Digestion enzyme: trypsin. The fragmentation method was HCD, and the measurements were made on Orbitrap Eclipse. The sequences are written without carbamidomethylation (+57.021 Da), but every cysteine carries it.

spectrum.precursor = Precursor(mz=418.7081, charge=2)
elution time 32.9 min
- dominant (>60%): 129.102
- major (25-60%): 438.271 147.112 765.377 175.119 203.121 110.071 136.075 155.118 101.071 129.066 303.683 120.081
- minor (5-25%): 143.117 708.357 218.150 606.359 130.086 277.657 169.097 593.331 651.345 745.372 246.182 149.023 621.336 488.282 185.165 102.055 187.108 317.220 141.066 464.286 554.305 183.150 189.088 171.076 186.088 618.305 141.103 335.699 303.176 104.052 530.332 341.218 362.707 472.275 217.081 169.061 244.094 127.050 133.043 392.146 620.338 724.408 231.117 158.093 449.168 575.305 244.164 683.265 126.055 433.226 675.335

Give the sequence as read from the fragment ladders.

The precursor, m/z 418.7081 with charge state 2+, has neutral mass 835.402 Da.

y series (read from the C-terminus; start 19.018, water plus a proton):
y1 147.112: +128.094 = K
y2 218.150: +71.038 = A
y3 317.220: +99.070 = V
y4 464.286: +147.066 = F
y5 593.331: +129.045 = E
y6 708.357: +115.026 = D
y7 765.377: +57.020 = G
From: last y ion; to: whole peptide (MH+); difference: 71.03 = A

b ladder, read from the N-terminal end, beginning with a proton (1.007):
b 129.066: +128.059 = tentatively Q, or A + G, order unknown
b 244.094: +115.028 = D

For the matched peptide, AGDEFVAK, the calculated mass is 835.408 Da.

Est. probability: 99%
Peak annotations: a2 101.071; E immonium 102.055; F immonium 120.081; b2 129.066; y1-H2O 129.102; y1-NH3 130.086; y1 147.112; y2 218.150; b3 244.094; y3 317.220; int(DEF) 392.146; int(GDEF) 449.168; y4 464.286; y5 593.331; y6 708.357; y7 765.377